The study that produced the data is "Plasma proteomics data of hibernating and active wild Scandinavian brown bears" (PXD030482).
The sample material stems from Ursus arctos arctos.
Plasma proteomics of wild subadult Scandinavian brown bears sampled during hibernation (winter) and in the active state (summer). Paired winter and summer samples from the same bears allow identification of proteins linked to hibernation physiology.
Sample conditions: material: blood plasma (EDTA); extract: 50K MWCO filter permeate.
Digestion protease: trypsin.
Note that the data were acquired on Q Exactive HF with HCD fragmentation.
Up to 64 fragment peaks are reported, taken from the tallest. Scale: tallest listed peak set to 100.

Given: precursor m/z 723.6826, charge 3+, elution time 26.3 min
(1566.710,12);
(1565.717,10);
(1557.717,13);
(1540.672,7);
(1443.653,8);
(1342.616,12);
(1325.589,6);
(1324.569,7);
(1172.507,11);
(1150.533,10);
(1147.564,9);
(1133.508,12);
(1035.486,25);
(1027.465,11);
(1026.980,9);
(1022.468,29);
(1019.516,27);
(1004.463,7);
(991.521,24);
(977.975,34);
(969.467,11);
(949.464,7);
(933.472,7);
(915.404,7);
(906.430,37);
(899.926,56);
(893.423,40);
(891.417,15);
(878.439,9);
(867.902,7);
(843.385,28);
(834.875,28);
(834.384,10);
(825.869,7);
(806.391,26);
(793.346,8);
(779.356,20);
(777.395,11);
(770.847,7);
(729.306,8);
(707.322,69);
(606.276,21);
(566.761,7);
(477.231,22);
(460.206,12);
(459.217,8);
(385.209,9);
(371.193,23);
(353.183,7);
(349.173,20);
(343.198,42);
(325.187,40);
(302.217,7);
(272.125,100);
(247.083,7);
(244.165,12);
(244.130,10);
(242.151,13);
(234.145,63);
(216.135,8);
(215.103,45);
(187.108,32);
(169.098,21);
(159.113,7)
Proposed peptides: none found
Measured neutral mass: 2168.026 Da